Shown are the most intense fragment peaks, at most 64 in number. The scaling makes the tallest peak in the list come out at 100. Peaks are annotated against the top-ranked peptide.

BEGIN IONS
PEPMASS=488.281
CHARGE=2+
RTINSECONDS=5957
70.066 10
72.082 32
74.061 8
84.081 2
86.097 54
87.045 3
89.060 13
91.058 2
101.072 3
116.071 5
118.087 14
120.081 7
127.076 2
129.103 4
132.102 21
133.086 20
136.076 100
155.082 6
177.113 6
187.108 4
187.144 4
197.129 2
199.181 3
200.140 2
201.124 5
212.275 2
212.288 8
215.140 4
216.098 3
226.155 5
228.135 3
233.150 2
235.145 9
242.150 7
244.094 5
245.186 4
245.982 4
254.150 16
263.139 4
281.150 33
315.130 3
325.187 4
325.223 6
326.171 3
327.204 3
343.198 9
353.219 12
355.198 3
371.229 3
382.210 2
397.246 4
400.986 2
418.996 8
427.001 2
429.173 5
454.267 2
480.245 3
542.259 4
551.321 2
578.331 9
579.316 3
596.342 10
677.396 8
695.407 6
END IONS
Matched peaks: 118.09 y(1) +V | 281.15 y(2) +Y | 242.15 b(2) +QL | 343.20 b(3) +T | 596.34 b(6) +PGV | 695.41 b(7) +V | 263.14 y(2)-H2O | 325.19 b(3)-H2O | 326.17 b(3)-NH3 | 480.25 b(5)-NH3 | 578.33 b(6)-H2O | 579.32 b(6)-NH3 | 677.40 b(7)-H2O | 101.07 a(1) | 155.08 int(PG) | 187.14 int(LT-CO) | 197.13 int(LT-H2O) | 215.14 int(LT) | 254.15 int(PGV) | 353.22 int(PGVV) | 355.20 int(TPGV) | 70.07 immonium P | 72.08 immonium V | 74.06 immonium T | 86.10 immonium L/I | 136.08 immonium Y
Putative peptide: QLTPGVVYV 0.99
Modified residues: none; Matched intensity: 66%; Cleavages seen: 5 of 8; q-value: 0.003; Source protein: MKI67 FHA domain-interacting nucleolar phosphoprotein (NIFK, Q9BYG3); Organism: Homo sapiens

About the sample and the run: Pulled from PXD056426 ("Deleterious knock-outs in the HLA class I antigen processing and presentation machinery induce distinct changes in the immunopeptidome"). The sample was taken from Homo sapiens. The sample: strain: HAP1; material: cultured cells; extract: HLA class I immunopeptides (W6/32 immunoprecipitation). The analysis was done without digesting the sample with a protease. Precursors were fragmented using HCD; instrument: Q Exactive HF.